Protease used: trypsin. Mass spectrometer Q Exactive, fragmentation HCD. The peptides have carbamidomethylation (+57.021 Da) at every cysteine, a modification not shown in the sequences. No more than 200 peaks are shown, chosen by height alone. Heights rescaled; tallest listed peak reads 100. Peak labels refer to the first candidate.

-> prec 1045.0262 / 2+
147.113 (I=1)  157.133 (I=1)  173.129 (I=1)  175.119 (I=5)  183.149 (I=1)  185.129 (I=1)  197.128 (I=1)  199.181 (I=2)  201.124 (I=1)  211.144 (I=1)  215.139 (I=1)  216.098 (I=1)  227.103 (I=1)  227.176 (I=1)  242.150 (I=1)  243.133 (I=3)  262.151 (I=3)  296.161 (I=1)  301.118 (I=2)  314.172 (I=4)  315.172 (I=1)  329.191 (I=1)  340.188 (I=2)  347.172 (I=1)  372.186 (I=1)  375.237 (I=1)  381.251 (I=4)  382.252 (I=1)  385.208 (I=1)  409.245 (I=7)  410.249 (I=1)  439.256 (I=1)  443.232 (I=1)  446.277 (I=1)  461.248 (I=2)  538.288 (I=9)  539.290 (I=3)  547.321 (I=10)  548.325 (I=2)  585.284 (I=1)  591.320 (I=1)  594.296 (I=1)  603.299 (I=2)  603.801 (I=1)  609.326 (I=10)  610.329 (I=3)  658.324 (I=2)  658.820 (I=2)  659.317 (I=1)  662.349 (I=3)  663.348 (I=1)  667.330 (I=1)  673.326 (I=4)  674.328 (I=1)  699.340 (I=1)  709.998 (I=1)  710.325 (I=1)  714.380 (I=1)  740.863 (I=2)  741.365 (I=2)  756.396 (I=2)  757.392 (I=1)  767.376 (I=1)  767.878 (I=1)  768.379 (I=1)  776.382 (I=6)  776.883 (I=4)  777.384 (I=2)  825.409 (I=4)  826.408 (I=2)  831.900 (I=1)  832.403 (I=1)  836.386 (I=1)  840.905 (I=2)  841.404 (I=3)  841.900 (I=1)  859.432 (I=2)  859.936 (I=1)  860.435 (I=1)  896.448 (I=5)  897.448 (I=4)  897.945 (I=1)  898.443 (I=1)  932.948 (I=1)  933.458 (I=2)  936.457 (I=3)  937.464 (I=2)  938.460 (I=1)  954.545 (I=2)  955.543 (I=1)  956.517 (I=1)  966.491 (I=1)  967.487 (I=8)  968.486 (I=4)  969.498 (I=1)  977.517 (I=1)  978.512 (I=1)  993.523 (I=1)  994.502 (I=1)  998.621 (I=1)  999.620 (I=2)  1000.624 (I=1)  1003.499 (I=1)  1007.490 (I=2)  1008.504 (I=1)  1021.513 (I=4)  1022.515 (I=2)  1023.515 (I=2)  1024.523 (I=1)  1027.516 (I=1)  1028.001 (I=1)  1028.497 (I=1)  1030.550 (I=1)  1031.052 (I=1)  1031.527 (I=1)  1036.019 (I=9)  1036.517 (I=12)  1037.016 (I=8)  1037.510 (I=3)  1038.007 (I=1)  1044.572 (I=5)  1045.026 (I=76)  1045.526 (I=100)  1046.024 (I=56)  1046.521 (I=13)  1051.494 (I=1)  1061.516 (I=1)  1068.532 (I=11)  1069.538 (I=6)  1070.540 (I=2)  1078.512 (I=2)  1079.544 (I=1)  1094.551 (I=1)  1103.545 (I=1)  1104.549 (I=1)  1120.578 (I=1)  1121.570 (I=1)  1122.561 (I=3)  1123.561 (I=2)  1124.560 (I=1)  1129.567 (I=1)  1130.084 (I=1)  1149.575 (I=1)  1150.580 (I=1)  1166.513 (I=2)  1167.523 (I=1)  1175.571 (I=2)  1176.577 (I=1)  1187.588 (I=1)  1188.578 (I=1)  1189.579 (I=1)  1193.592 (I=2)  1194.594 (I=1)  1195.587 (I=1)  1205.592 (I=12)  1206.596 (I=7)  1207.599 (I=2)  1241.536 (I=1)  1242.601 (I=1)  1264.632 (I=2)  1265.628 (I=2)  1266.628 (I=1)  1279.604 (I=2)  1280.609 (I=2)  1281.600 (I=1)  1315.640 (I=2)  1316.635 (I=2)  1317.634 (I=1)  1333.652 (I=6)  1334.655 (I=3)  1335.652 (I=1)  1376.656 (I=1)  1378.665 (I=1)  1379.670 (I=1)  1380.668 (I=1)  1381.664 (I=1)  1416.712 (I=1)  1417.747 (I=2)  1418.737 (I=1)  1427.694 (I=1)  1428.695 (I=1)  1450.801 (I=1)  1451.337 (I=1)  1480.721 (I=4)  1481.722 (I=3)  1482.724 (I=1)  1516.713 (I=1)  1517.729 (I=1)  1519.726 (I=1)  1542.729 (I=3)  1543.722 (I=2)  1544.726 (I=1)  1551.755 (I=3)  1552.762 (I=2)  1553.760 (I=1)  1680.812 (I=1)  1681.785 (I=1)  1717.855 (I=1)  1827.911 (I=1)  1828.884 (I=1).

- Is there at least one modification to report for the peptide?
  Yes, the peptide has cyclisation to pyroglutamate on the N-terminus.

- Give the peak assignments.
  175.119 y1 +R, 262.151 y2 +S, 375.237 y3 +I, 446.277 y4 +A, 547.321 y5 +T, 662.349 y6 +D, 825.409 y7 +Y, 896.448 y8 +A, 967.487 y9 +A, 1068.532 y10 +T, 1205.592 y11 +H, 603.299 y11++, 1333.652 y12 +Q, 667.330 y12++, 1480.721 y13 +F, 740.863 y13++, 1551.755 y14 +A, 776.382 y14++, 1680.812 y15 +E, 840.905 y15++, 296.161 b3 +(pyro)-QLA, 409.245 b4 +L, 538.288 b5 +E, 609.326 b6 +A, 756.396 b7 +F, 1021.513 b9 +QH, 1122.561 b10 +T, 1193.592 b11 +A, 1264.632 b12 +A, 1427.694 b13 +Y, 1542.729 b14 +D, 1187.588 y11-H2O, 594.296 y11-H2O++, 1315.640 y12-H2O, 1316.635 y12-NH3, 658.324 y12-H2O++, 658.820 y12-NH3++, 767.376 y14-H2O++, 831.900 y15-H2O++, 591.320 b6-H2O, 1003.499 b9-H2O, 1104.549 b10-H2O, 197.128 a2, 381.251 a4, 993.523 a9, 1036.019 prec-H2O++, 1036.517 prec-NH3++, 1045.026 prec++, 157.133 int LA-CO, 173.129 int IS-CO, 185.129 int LA, 201.124 int IS, 215.139 int LE-CO, 243.133 int LE, 314.172 int ALE, 347.172 int AFQ, 385.208 int ALEA, 315.172 int ALE 13C, 382.252 a4 13C, 410.249 b4 13C, 539.290 b5 13C, 548.325 y5 13C, 603.801 y11++ 13C, 610.329 b6 13C, 659.317 y12-NH3++ 13C, 663.348 y6 13C, 741.365 y13++ 13C, 767.878 y14-H2O++ 13C, 768.379 y14-H2O++ 13C2, 776.883 y14++ 13C, 777.384 y14++ 13C2, 826.408 y7 13C, 832.403 y15-H2O++ 13C, 841.404 y15++ 13C, 841.900 y15++ 13C2, 897.448 y8 13C, 898.443 y8 13C2, 968.486 y9 13C, 969.498 y9 13C2, 1022.515 b9 13C, 1023.515 b9 13C2, 1024.523 b9 13C3, 1037.016 prec-NH3++ 13C, 1037.510 prec-NH3++ 13C2, 1038.007 prec-NH3++ 13C3, 1045.526 prec++ 13C, 1046.024 prec++ 13C2, 1046.521 prec++ 13C3, 1069.538 y10 13C, 1070.540 y10 13C2, 1123.561 b10 13C, 1124.560 b10 13C2, 1194.594 b11 13C, 1195.587 b11 13C2, 1206.596 y11 13C, 1207.599 y11 13C2, 1265.628 b12 13C, 1266.628 b12 13C2, 1317.634 y12-NH3 13C, 1334.655 y12 13C, 1335.652 y12 13C2, 1428.695 b13 13C, 1481.722 y13 13C, 1482.724 y13 13C2, 1543.722 b14 13C, 1544.726 b14 13C2, 1552.762 y14 13C, 1553.760 y14 13C2

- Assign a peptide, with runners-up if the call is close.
  (pyro)-QLALEAFQHTAAYDTAISR, almost certain

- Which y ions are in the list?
  y1, y2, y3, y4, y5, y6, y7, y8, y9, y10, y11, y12, y13, y14 and y15.